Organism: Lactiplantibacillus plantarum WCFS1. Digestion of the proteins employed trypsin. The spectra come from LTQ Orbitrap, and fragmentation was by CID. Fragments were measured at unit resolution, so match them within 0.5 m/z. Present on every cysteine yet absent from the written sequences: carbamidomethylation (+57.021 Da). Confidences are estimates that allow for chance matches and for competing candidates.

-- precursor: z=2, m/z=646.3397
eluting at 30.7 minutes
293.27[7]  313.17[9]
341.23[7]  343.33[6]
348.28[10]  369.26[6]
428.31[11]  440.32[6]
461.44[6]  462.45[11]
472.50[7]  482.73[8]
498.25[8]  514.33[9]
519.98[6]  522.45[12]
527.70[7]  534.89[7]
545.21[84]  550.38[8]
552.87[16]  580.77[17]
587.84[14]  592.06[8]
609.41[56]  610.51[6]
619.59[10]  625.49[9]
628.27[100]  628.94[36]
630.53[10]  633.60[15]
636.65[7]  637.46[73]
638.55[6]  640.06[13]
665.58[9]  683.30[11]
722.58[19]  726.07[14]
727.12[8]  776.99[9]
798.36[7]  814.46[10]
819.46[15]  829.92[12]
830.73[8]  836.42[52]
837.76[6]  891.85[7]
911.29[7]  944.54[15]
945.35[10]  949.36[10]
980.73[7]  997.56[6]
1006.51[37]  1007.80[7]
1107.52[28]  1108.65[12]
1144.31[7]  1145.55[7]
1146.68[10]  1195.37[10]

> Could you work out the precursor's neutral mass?
First m/z − 1.00728, then × 2: 1290.665 Da.

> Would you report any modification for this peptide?
No.

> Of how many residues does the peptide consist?
12 residues in total.

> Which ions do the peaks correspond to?
343.33 = b4+, 348.28 = y3+, 428.31 = a5+, 462.45 = y4+, 609.41 = y5+, 610.51 = y5+ 13C, 637.46 = precursor-H2O++, 683.30 = b7+, 722.58 = y6+, 819.46 = y7-NH3+, 836.42 = y7+, 944.54 = b9+, 945.35 = b9+ 13C, 949.36 = y8+, 1006.51 = y9+, 1107.52 = y10+, 1108.65 = y10+ 13C

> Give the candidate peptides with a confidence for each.
* PSTGLNLFNSNK | 0.99

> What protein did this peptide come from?
Oligopeptide ABC transporter, substrate binding protein (oppA, F9UN51), residues 251 to 262.